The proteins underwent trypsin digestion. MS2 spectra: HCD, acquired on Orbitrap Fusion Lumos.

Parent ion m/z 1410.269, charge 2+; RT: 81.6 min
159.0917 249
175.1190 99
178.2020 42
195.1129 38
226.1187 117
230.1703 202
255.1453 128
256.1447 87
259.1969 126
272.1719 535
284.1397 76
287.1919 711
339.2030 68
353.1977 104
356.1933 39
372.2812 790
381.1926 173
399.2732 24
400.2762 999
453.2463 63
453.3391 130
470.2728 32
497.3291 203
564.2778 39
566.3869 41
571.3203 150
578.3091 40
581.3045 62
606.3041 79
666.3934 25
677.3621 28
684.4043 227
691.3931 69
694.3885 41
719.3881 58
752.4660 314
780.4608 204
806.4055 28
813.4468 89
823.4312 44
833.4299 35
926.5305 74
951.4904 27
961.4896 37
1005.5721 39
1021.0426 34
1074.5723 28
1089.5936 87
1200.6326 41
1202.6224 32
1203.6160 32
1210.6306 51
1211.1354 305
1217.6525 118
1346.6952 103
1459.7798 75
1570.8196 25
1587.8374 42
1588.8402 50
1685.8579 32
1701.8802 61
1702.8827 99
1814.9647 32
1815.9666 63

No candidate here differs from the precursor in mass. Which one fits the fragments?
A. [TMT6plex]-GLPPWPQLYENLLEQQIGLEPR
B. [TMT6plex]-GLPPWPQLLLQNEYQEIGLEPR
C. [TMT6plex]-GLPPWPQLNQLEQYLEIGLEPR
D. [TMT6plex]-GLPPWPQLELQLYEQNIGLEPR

[TMT6plex]-GLPPWPQLNQLEQYLEIGLEPR, candidate C.

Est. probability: 99%
Fragment ions: [(400.2762, "b2"), (372.2812, "a2"), (287.1919, "b1"), (272.1719, "y2"), (752.4660, "a5"), (159.0917, "immonium W"), (684.4043, "y6"), (780.4608, "b5"), (497.3291, "b3"), (230.1703, "tag ion"), (381.1926, "internal-PPW"), (571.3203, "y5"), (255.1453, "y2-NH3"), (259.1969, "a1"), (1217.6525, "y10"), (226.1187, "internal-PQ"), (1346.6952, "y11"), (175.1190, "y1"), (1702.8827, "y14 isotope"), (813.4468, "y7"), (1089.5936, "y9"), (256.1447, "internal-PW-CO"), (606.3041, "internal-PPWPQ"), (284.1397, "internal-PW"), (1459.7798, "y12"), (926.5305, "y8"), (339.2030, "internal-PQL"), (453.2463, "internal-PQLN"), (1815.9666, "y15 isotope"), (581.3045, "internal-PQLNQ"), (1701.8802, "y14"), (719.3881, "internal-PPWPQL"), (1210.6306, "y20++"), (1588.8402, "y13 isotope"), (1587.8374, "y13"), (1200.6326, "y10-NH3"), (694.3885, "internal-PQLNQL"), (1005.5721, "b7"), (356.1933, "internal-QLN"), (195.1129, "internal-PP"), (1814.9647, "y15"), (1570.8196, "y13-NH3"), (666.3934, "y6-H2O")]